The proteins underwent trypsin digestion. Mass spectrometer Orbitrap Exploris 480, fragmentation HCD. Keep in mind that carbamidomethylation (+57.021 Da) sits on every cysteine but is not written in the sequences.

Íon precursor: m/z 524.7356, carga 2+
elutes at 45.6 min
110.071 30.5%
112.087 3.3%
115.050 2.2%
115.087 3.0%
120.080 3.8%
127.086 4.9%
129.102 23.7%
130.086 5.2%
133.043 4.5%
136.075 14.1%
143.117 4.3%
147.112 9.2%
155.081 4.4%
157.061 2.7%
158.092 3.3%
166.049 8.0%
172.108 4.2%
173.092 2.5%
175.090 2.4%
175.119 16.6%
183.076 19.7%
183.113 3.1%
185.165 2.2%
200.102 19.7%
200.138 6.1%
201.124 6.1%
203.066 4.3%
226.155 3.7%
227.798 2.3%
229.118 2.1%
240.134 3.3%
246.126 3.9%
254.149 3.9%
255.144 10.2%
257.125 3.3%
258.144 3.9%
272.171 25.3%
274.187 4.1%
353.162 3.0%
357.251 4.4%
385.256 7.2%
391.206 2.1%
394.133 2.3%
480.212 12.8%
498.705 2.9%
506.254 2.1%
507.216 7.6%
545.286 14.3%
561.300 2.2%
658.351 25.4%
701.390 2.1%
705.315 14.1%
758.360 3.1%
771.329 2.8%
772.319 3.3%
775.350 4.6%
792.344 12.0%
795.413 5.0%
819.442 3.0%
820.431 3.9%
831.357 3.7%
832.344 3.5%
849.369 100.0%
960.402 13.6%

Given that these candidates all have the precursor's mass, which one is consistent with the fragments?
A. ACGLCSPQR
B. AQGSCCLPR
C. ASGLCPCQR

It is B, AQGSCCLPR. How many b and y ions match? 1 for A, 10 for B and 1 for C.

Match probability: 99%
Peaks accounted for: 112.087 = immonium R-NH3, 133.043 = immonium C(cam), 158.092 = y1-NH3, 172.108 = a2, 175.119 = y1, 183.076 = b2-NH3, 200.102 = b2, 255.144 = y2-NH3, 257.125 = b3, 272.171 = y2, 353.162 = y5²⁺, 385.256 = y3, 480.212 = y8-H2O²⁺, 545.286 = y4, 705.315 = y5, 792.344 = y6, 831.357 = y7-H2O, 832.344 = y7-NH3, 849.369 = y7, 960.402 = y8-NH3